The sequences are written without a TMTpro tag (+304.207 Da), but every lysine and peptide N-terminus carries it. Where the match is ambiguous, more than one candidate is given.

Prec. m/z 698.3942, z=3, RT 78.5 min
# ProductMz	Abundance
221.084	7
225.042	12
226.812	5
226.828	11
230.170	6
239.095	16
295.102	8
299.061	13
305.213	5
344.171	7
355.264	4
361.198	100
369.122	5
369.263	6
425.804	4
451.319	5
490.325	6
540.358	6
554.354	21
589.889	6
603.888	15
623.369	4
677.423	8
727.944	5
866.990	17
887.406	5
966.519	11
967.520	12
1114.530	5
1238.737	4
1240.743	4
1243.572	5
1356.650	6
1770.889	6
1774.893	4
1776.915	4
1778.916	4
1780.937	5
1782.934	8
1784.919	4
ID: KIEQVFTYDWR (0.99)
Modified residues: only the fixed ones
Precursor error: +0.2 ppm
Bond coverage: 8 of 10
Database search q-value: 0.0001
Organism: Bdellovibrio bacteriovorus
Residues whose order the peaks leave open: Y8-D9, W10-R11
Labelled peaks:
| m/z | ion |
|---|---|
| 361.198 | y2 |
| 887.406 | y6 |
| 1114.530 | y8 |
| 1243.572 | y9 |
| 1356.650 | y10 |
| 369.263 | b1++ |
| 425.804 | b2++ |
| 490.325 | b3++ |
| 554.354 | b4++ |
| 603.888 | b5++ |
| 677.423 | b6++ |
| 727.944 | b7++ |
| 866.990 | b9++ |
| 344.171 | y2-NH3 |
| 305.213 | whole tag |

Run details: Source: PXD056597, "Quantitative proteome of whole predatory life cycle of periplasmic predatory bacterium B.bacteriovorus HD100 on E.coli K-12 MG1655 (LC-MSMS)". The sample under study is from Bdellovibrio bacteriovorus HD100. Conditions of this sample: strain: HD100 and K-12 MG1655; material: cell pellet; genotype: wild type; medium: Ca/HEPES buffer. Protease: trypsin. Analysis was carried out on Orbitrap Fusion Lumos.